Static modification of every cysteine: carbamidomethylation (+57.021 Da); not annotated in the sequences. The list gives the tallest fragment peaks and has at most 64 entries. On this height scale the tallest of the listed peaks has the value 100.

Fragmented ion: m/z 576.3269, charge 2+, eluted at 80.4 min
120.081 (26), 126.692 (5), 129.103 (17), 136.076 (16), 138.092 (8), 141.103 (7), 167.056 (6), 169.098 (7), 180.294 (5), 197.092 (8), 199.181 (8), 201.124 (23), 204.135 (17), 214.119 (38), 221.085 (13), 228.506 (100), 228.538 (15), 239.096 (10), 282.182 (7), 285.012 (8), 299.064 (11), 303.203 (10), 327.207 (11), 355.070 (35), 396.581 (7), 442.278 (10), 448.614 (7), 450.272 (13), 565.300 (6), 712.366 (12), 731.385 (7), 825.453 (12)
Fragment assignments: no ion series assigned
Candidates, best first: not identified

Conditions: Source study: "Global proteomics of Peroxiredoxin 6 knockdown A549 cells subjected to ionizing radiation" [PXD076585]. The sample was obtained from Homo sapiens. Sample details: strain: A549; material: cells. The protease here was trypsin. Run on Orbitrap Exploris 480, fragmented with HCD.